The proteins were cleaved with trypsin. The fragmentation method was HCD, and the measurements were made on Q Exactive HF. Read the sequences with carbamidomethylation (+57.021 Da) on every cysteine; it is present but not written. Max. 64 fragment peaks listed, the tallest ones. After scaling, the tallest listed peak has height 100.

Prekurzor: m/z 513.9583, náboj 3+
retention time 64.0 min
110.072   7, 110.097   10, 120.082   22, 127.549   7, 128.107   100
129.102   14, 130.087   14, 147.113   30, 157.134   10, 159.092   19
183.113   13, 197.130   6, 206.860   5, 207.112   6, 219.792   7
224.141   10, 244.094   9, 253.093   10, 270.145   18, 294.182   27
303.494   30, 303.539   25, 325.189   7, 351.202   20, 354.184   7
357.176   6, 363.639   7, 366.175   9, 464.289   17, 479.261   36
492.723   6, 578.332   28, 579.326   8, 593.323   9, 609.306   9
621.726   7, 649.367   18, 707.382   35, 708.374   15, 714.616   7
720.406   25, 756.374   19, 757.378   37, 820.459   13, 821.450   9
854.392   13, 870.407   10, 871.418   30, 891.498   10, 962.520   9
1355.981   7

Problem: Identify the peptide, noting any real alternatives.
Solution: HDLLVAALNEIGFK (prob. 0.99)

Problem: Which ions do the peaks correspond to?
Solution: y1+ (147.113), y2+ (294.182), y3+ (351.202), y4+ (464.289), y5+ (593.323), y6+ (707.382), y6++ (354.184), y7+ (820.459), y8+ (891.498), y9+ (962.520), b2+ (253.093), b3+ (366.175), b4+ (479.261), b5+ (578.332), b6+ (649.367), b6++ (325.189), b7+ (720.406), y1-H2O+ (129.102), y1-NH3+ (130.087), y11-NH3++ (579.326), int. NE (244.094), int. LNE (357.176), Imm-H (110.072), Imm-F (120.082)

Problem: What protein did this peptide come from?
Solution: Aminotransferase (KB449_16280, A0ABT6TII2, Cohnella hashimotonis), residues 320 to 333.

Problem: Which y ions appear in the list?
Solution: y1, y2, y3, y4, y5, y6, y7, y8 and y9.